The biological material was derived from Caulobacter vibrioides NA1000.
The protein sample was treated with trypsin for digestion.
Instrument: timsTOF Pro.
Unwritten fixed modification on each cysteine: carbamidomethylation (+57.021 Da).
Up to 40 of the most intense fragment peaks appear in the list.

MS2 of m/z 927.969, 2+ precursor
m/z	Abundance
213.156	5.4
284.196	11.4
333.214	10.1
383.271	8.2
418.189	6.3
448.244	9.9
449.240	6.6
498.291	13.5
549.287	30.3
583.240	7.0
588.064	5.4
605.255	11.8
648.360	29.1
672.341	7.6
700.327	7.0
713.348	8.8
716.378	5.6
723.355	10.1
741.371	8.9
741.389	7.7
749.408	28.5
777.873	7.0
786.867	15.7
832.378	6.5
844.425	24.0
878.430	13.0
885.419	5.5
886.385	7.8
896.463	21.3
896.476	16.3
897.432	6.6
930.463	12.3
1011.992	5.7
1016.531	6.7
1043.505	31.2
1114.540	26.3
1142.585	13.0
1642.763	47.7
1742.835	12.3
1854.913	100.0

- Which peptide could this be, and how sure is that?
  VIAVDDQAM[+15.9949]FTVTDSVK, fairly confident, 90%

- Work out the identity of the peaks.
  213.156 = b2 | 284.196 = b3 | 333.214 = y3 | 383.271 = b4 | 448.244 = y4 | 449.240 = internal-FTVT | 498.291 = b5 | 549.287 = y5 | 648.360 = y6 | 723.355 = b7-H2O | 741.371 = b7 | 749.408 = y7 | 878.430 = y16^2 | 896.476 = y8 | 1043.505 = y9 | 1114.540 = y10 | 1642.763 = y15 | 1854.913 = precursor

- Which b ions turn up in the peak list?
  b2, b3, b4, b5 and b7.

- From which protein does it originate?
  Membrane protein insertase YidC (yidC, B8H1E8), residues 178 to 194.

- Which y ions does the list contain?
  y3, y4, y5, y6, y7, y8, y9, y10, y15 and y16.

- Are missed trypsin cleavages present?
  No.